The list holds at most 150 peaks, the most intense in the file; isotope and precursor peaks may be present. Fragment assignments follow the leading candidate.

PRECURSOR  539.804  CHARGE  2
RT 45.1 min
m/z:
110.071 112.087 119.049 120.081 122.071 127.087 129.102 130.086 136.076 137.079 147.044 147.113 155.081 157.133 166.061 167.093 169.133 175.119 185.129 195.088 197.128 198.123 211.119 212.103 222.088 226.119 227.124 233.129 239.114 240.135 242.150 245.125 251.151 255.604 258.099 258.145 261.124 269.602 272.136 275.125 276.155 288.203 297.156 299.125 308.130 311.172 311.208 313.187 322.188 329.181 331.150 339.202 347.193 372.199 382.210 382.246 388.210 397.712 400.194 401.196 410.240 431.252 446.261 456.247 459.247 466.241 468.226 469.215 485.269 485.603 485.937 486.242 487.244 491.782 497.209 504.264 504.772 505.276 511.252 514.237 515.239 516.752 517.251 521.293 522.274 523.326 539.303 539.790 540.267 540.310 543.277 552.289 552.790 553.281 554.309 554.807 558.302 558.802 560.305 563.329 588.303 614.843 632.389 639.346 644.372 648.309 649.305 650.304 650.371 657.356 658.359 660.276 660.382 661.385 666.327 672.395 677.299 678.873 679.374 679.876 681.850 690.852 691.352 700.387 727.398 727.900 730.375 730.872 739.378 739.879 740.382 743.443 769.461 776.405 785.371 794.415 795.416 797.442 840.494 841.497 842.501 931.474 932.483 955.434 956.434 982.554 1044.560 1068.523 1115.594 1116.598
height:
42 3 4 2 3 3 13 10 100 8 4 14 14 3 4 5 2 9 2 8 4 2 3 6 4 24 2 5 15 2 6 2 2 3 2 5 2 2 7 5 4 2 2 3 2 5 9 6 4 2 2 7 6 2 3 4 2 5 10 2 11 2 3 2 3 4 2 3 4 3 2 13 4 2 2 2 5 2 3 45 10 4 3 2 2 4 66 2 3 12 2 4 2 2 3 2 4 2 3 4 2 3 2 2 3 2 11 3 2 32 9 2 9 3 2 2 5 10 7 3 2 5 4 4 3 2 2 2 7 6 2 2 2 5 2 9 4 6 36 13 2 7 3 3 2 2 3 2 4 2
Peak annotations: y1 at 175.119 | y2 at 288.203 | y5 at 644.372 | y6 at 743.443 | y7 at 840.494 | b2 at 239.114 | a2 at 211.119 | Imm-H at 110.071 | Imm-R-NH3 at 112.087 | y7 13C at 841.497 | y7 13C2 at 842.501
Plausible peptides:
1) THPVLNELR [high]
Mods: none; Molecular formula: C47H79N15O14; Monoisotopic mass: 1077.5931 Da; Matched intensity: 14%; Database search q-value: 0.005; Precursor neutral mass: 1077.593 Da; Residues the ladder does not order: T1-H2, L5-E7

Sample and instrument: Digestion protease: trypsin. Run on Orbitrap Exploris 480, fragmented with HCD.